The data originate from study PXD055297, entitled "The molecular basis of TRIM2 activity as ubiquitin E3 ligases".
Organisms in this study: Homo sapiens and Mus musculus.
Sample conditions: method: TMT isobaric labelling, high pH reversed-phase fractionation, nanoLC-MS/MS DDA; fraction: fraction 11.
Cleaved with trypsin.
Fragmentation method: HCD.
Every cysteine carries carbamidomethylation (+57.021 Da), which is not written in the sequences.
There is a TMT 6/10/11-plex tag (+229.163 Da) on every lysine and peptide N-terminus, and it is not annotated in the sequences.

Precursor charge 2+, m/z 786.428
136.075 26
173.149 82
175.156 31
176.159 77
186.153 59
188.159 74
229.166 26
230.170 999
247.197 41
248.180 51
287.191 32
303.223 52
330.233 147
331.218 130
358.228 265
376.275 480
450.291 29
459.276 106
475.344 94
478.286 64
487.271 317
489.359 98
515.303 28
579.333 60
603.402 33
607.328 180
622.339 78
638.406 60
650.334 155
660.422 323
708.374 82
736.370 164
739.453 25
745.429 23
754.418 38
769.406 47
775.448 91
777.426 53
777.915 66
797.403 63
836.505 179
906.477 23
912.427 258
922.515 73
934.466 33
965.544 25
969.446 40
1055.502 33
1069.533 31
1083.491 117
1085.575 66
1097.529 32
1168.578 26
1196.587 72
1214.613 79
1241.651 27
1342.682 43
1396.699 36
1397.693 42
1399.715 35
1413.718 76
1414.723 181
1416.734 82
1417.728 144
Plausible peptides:
#1 QEYFDGNLK - 99%
PTMs: only the fixed ones
Chemical formula: C66[13C]8H112N14[15N]2O21
Intensity explained: 62%
Backbone bonds with an ion: 8 of 8
Source protein: Protein disulfide-isomerase A3 (Pdia3, P27773)
Protein's organism: Mus musculus
Specificity: one end was not made by the enzyme
Ion assignments: 136.08: immonium Y, 230.17: intact tag, 330.23: a1, 358.23: b1, 376.28: y1, 459.28: a2, 487.27: b2, 489.36: y2, 603.40: y3, 622.34: a3, 650.33: b3, 660.42: y4, 769.41: a4, 775.45: y5, 777.43: precursor-H2O 2+, 777.92: precursor-NH3 2+, 797.40: b4, 912.43: b5, 922.52: y6, 969.45: b6, 1055.50: a7, 1083.49: b7, 1085.58: y7, 1168.58: a8, 1196.59: b8, 1214.61: y8